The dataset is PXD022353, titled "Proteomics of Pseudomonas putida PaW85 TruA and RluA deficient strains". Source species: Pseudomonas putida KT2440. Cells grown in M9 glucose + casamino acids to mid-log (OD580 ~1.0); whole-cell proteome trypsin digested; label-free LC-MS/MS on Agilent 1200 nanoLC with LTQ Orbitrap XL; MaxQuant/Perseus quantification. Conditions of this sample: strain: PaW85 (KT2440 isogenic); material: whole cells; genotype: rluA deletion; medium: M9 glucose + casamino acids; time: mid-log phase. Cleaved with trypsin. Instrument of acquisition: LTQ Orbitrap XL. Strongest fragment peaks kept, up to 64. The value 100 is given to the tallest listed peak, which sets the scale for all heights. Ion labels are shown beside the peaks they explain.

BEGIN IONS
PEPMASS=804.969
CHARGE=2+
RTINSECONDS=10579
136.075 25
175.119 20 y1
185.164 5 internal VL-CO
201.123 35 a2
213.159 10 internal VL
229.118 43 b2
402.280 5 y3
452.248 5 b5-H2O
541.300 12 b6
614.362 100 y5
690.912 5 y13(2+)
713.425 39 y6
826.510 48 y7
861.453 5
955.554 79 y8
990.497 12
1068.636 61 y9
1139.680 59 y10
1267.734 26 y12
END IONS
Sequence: EVLGAALELVPDVKR
P(correct): 99%
Alternatives: none in contention
PTMs: none
Monoisotopic mass: 1607.9247 Da
Backbone bonds with an ion: 10 of 14
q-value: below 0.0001
From protein: Glycerophosphoryl diester phosphodiesterase (ugpQ, Q88KY7)